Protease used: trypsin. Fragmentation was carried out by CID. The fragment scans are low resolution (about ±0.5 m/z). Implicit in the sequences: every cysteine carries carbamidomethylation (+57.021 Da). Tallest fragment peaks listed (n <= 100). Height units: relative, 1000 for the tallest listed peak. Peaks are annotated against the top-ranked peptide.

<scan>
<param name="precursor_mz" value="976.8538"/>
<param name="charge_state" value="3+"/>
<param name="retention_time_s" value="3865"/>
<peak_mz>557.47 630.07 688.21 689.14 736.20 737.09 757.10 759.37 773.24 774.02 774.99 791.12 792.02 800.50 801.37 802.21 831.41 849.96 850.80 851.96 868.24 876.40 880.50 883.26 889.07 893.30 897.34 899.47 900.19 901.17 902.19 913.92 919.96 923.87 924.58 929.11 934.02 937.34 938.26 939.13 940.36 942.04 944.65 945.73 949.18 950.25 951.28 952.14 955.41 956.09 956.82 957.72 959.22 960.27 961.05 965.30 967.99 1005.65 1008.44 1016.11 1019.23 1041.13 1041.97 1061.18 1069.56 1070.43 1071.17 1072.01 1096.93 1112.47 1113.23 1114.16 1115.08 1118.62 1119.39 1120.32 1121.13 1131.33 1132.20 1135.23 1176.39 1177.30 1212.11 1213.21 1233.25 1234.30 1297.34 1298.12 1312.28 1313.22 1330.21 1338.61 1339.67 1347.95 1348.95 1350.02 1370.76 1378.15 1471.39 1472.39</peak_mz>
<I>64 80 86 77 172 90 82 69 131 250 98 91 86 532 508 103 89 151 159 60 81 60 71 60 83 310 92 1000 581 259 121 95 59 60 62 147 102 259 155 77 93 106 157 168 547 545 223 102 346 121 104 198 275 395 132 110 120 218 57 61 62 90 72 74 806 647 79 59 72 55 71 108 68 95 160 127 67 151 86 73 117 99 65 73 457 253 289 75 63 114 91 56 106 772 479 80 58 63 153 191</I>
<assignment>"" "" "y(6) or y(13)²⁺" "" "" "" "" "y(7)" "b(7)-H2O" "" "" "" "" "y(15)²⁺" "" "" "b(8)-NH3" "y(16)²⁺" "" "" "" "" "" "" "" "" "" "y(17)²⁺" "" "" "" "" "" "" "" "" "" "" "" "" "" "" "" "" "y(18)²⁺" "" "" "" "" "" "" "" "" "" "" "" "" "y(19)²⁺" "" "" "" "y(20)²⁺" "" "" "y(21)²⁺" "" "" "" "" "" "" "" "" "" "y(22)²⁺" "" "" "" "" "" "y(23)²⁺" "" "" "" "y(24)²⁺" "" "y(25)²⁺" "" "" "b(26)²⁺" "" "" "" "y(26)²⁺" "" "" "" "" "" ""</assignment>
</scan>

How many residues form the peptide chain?
28 residues in total.

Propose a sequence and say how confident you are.
SM[Oxidation]TQNNVGALVVVKPGEQTSIAGIITER 0.99

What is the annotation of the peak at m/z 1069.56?
Identity of m/z 1069.56: y(21)²⁺ - the last 21 residues (GALVVVKPGEQTSIAGIITER), charge 2+.

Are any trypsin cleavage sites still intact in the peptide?
None.